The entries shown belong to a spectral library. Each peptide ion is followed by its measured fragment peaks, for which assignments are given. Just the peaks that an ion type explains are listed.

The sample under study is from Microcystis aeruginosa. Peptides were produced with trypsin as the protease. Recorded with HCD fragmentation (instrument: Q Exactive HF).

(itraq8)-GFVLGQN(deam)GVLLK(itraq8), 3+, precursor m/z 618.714
101.072 8 imm. Q
158.092 8 internal-GQ-CO
186.087 22 internal-GQ
272.125 7 internal-N(deam)GV
301.113 13 internal-GQN(deam)
305.211 11 cleaved tag
362.230 19 b(1)
451.315 100 y(1)
481.304 18 a(2)
509.300 62 b(2)
564.399 53 y(2)
580.372 16 a(3)
608.367 90 b(3)
677.482 36 y(3)
721.451 51 b(4)
778.471 17 b(5)
906.528 11 b(6)
1021.560 10 b(7)
1078.581 31 b(8)
Chance of being right: 99%

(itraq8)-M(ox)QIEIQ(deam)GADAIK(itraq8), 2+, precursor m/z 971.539
305.209 41 cleaved tag
451.314 100 y(1)
452.243 30 b(1)
516.305 20 b(2)-CH4SO
564.399 14 y(2)
629.390 17 b(3)-CH4SO
635.436 25 y(3)
665.391 7 a(3)
693.385 14 b(3)
758.430 27 b(4)-CH4SO
822.430 19 b(4)
871.518 15 b(5)-CH4SO
878.518 13 y(6)
935.515 12 b(5)
939.541 28 p-CH4SO^2
1000.558 13 b(6)-CH4SO
1007.570 9 y(7)
1064.553 9 b(6)
1243.645 11 b(9)-CH4SO
1307.630 7 b(9)
Chance of being right: 99%

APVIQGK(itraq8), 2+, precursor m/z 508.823
101.071 2 imm. Q
141.102 51 a(2)
169.097 100 b(2)
240.170 8 a(3)
250.155 9 b(3)-H2O
268.165 52 b(3)
305.210 8 cleaved tag
353.254 9 a(4)
381.251 7 b(4)
451.314 21 y(1)
473.303 2 y(6)^2
473.800 2 y(6)^2 isotope
618.383 7 y(3)-H2O
619.367 25 y(3)-NH3
636.396 16 y(3)
749.478 19 y(4)
848.546 6 y(5)
Chance of being right: 95%

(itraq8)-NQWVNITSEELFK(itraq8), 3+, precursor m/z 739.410
102.055 13 imm. E
159.091 41 imm. W
305.208 38 cleaved tag
419.250 14 b(1)
451.315 100 y(1)
547.310 40 b(2)
598.384 40 y(2)
705.394 10 a(3)
711.471 10 y(3)
733.391 27 b(3)
832.456 22 b(4)
946.498 39 b(5)
1059.580 8 b(6)
Chance of being right: 99%

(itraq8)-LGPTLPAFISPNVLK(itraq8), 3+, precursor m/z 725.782
305.207 48 cleaved tag
311.171 29 internal-PNV
316.165 12 internal-PAF
418.291 51 b(1)
437.783 13 y(5)^2
451.312 100 y(1)
564.396 59 y(2)
663.469 13 y(3)
673.415 15 b(4)
786.493 68 b(5)
874.562 22 y(5)
954.585 28 b(7)
961.572 21 y(6)
1101.650 15 b(8)
Chance of being right: 99%